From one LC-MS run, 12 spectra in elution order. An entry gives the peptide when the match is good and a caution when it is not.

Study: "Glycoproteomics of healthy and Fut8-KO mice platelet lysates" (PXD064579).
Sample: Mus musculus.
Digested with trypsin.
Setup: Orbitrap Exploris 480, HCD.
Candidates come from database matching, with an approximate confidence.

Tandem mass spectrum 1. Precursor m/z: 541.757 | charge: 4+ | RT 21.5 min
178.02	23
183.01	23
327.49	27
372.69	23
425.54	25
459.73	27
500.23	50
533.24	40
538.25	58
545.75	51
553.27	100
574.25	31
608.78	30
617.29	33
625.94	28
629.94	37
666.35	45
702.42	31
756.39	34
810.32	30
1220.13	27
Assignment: RPPSDIHDGDGSSSSGHQSLK, probability 0.90
Protein match: Regulator of G-protein signaling 10 (Rgs10, Q9CQE5)
Protein positions: 13-33
Precursor neutral mass: 2162.999 Da
Marked peaks:
mz,ion
459.73,b8^2
500.23,y15^3
545.75,b10^2
553.27,b5
574.25,b11^2
608.78,b12-H2O^2
666.35,b6
756.39,y7

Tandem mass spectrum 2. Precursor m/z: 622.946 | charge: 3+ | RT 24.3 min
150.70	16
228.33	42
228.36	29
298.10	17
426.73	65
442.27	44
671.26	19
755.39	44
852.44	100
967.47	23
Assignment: C[Carbamidomethyl]HSSAQTQDPPSEPPTK, probability 0.90
Protein match: Transmembrane protein C1orf162 homolog (Q3U7U4)
Protein positions: 64-80
Precursor neutral mass: 1865.816 Da
Marked peaks:
mz,ion
298.10,b2
426.73,y8^2
442.27,y4
671.26,b6
755.39,y7
852.44,y8
967.47,y9

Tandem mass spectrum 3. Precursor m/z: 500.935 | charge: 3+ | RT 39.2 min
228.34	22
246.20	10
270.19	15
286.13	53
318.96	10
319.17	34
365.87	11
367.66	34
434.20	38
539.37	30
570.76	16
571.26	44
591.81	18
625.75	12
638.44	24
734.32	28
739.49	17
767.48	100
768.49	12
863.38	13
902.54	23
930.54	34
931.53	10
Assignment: IRVAVVEYHDGSR, probability 0.99
Protein match: von Willebrand factor (Vwf, Q8CIZ8)
Protein positions: 1314-1326
Precursor neutral mass: 1499.783 Da
Marked peaks:
mz,ion
286.13,y5^2
319.17,y3
367.66,y6^2
434.20,y4
539.37,b5
571.26,y5
591.81,b10^2
638.44,b6
734.32,y6
767.48,b7
902.54,a8
930.54,b8

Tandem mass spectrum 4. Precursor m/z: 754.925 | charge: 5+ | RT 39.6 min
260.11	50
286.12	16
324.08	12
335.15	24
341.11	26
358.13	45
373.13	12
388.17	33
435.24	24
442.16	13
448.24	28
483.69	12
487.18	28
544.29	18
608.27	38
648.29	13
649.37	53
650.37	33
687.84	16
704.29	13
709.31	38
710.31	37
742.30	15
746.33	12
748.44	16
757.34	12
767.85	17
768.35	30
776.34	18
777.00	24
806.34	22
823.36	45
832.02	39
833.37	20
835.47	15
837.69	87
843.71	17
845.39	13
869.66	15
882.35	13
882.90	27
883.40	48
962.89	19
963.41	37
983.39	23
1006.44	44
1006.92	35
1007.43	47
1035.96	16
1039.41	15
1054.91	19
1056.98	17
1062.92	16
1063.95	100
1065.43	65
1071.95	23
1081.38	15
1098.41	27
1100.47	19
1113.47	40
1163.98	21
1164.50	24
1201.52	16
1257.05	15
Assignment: C[Carbamidomethyl]VQSSDC[Carbamidomethyl]PC[Carbamidomethyl]VHAGKRYPPGTSLSQDC[Carbamidomethyl]NTC[Carbamidomethyl]IC[Carbamidomethyl]R, probability 0.90
Protein match: von Willebrand factor (Vwf, Q8CIZ8)
Protein positions: 342-373
Precursor neutral mass: 3769.589 Da
Marked peaks:
mz,ion
260.11,b2
335.15,y2
388.17,b3
448.24,y3
483.69,y7-NH3^2
608.27,y4
709.31,y5
806.34,y6-NH3
823.36,y6
983.39,y7
1006.44,y17-NH3^2
1081.38,y8-NH3
1098.41,y8
1164.50,b21-NH3^2

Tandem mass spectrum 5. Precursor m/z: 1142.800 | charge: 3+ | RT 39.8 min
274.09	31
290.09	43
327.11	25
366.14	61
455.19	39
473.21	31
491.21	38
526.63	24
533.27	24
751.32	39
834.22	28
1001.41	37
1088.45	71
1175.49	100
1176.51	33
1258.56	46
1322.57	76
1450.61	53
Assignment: TSGSGTPSGSSADSSTSSSSSSSGAFSSSYAM[Oxidation]EQEK, probability 0.60
Precursor neutral mass: 3425.378 Da
Marked peaks:
mz,ion
473.21,b6-H2O
491.21,b6
533.27,y4
751.32,y6
1001.41,y8
1088.45,y9
1175.49,y10
1258.56,y11-CH4SO
1322.57,y11
1450.61,y13

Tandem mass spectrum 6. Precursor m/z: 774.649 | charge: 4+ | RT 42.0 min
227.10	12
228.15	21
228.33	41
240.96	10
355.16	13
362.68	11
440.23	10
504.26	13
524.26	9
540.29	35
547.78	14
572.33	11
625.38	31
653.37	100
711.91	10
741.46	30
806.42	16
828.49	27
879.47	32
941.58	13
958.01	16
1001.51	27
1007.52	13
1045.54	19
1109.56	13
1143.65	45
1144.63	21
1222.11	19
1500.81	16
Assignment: ARPSQLPEQSSSAQQNGSVSDISPVQAAKK, probability 0.90
Protein match: Kinesin-like protein KIF2A (Kif2a, P28740)
Protein positions: 117-146
Precursor neutral mass: 3094.567 Da
Marked peaks:
mz,ion
227.10,int(PE)
228.15,b2
355.16,int(PEQ)
440.23,b8^2
504.26,b9^2
540.29,b5
547.78,b10^2
625.38,a6
653.37,b6
741.46,y7
806.42,y16-NH3^2
828.49,y8
879.47,b8
941.58,y9
958.01,y19^2
1001.51,y20^2
1007.52,b9
1143.65,y11
1222.11,y24^2
1500.81,y15

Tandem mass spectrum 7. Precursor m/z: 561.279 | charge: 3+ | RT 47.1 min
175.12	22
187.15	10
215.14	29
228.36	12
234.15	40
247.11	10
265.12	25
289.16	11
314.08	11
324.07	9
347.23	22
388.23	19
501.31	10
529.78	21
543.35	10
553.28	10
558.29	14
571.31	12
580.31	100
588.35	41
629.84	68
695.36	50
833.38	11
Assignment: EYMVTIRPTEASER, probability 0.90
Protein match: Docking protein 2 (Dok2, O70469)
Protein positions: 152-165
Precursor neutral mass: 1680.815 Da
Marked peaks:
mz,ion
175.12,y1
187.15,int(TI-CO)
215.14,int(TI)
265.12,a2
529.78,y9^2
571.31,y10-H2O^2
580.31,y10^2
629.84,y11^2
695.36,y12^2

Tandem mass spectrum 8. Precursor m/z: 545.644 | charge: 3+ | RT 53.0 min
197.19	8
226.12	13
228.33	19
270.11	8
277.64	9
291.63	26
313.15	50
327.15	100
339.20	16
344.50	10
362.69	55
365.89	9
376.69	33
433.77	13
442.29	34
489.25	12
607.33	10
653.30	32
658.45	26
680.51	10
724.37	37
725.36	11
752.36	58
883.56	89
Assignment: AGRHC[Carbamidomethyl]AVPQLIATLK, probability 0.90
Protein match: Platelet factor 4 (Pf4, Q9Z126)
Protein positions: 67-81
Precursor neutral mass: 1633.910 Da
Marked peaks:
mz,ion
226.12,int(PQ)
291.63,b5^2
327.15,b6^2
339.20,int(PQL)
376.69,b7^2
433.77,y8-NH3^2
442.29,y8^2
489.25,b9^2
653.30,b6
658.45,y6
724.37,a7
752.36,b7
883.56,y8

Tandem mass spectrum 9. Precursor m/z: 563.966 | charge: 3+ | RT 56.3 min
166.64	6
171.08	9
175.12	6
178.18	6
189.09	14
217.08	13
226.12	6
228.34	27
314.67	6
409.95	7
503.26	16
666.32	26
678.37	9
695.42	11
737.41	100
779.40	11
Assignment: TDPVRLTQLYEQAR, probability 0.90
Protein match: Fermitin family homolog 3 (Fermt3, Q8K1B8)
Protein positions: 263-276
Precursor neutral mass: 1688.876 Da
Marked peaks:
mz,ion
175.12,y1
189.09,a2
217.08,b2
503.26,y4
666.32,y5
695.42,int(PVRLTQ)
737.41,y12^2
779.40,y6

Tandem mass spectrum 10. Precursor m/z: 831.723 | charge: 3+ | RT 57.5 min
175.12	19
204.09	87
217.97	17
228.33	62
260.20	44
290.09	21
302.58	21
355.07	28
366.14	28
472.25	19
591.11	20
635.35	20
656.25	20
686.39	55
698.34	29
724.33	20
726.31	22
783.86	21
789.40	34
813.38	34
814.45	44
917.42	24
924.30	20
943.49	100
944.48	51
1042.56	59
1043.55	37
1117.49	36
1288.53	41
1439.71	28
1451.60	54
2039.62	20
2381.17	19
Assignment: RVSETLQEVYSSDWDGHEDLK, probability 0.90
Protein match: Bridging integrator 2 (Bin2, D3Z6Q9)
Protein positions: 80-100
Precursor neutral mass: 2492.147 Da
Marked peaks:
mz,ion
260.20,y2
472.25,b4
686.39,b6
698.34,y6
726.31,y12^2
813.38,y7
814.45,b7
943.49,b8
1042.56,b9
1117.49,b19^2
1288.53,y11
1451.60,y12

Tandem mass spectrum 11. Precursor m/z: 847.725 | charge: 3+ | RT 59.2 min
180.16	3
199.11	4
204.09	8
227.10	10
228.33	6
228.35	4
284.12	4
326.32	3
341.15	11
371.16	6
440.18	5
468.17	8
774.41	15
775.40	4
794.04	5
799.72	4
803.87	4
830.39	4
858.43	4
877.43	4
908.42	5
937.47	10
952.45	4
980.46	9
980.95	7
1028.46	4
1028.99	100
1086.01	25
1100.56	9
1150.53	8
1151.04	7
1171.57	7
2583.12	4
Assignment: SGPENPGSAC[Carbamidomethyl]RAWAYYSAVNVER, probability 0.90
Protein match: Coagulation factor V (F5, O88783)
Protein positions: 1676-1698
Precursor neutral mass: 2540.153 Da
Marked peaks:
mz,ion
199.11,int(PE-CO)
227.10,int(PE)
284.12,int(GPE)
341.15,int(PEN)
371.16,b4
468.17,b5-NH3
774.41,y7
908.42,y15^2
937.47,y8
980.46,y17^2
1028.99,y18^2
1086.01,y19^2
1150.53,y20^2
1171.57,y10

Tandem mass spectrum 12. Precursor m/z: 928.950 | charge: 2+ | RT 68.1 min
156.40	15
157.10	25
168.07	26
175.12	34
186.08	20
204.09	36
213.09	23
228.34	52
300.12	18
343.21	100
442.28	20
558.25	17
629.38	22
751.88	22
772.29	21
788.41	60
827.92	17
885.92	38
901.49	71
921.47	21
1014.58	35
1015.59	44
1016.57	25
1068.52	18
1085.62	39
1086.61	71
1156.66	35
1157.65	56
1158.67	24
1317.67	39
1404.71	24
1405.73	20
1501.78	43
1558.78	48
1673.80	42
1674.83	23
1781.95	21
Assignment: SPDGPSC[Carbamidomethyl]AALLC[Carbamidomethyl]SVVPAR, probability 0.99
Protein match: Ly6g6f protein (Ly6g6f, B2RXM6)
Protein positions: 136-153
Precursor neutral mass: 1855.885 Da
Marked peaks:
mz,ion
157.10,a2
175.12,y1
300.12,b3
343.21,y3
442.28,y4
772.29,b8
788.41,y7
901.49,y8
1014.58,y9
1015.59,y9 13C
1085.62,y10
1156.66,y11